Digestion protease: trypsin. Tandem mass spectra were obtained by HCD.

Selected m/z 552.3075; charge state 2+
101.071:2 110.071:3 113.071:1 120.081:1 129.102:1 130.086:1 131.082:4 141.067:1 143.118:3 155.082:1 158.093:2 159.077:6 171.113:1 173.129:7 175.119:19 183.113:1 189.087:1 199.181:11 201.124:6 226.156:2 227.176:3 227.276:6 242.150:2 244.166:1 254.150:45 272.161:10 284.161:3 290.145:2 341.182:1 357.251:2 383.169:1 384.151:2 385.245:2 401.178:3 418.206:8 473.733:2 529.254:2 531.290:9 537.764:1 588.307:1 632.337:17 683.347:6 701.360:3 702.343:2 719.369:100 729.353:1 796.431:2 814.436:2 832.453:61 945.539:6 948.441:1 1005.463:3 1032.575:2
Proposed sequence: ASIISTIQDR (confidence 0.99)
PTMs: none; Formula: C46H82N14O17; Explained intensity: 88%; Cleavages seen: 9 of 9; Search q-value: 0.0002; Specificity: one end was not made by the enzyme; Residues the ladder does not order: none
Peak annotations: 719.369 [y6]; 832.453 [y7]; 254.150 [b3-H2O]; 175.119 [y1]; 632.337 [y5]; 199.181 [internal II-CO]; 272.161 [b3]; 531.290 [y4]; 418.206 [y3]; 173.129 [internal SI-CO]; 201.124 [internal SI]; 945.539 [y8]; 159.077 [b2]; 131.082 [a2]; 401.178 [y3-NH3]; 701.360 [y6-H2O]; 227.176 [internal II]; 357.251 [a4]; 702.343 [y6-NH3]; 242.150 [internal IQ]; 158.093 [y1-NH3]; 101.071 [imm Q]; 290.145 [y2]; 385.245 [b4]; 1032.575 [y9]; 814.436 [y7-H2O]; 189.087 [internal ST]; 244.166 [a3]; 183.113 [internal SI-H2O]; 141.067 [b2-H2O]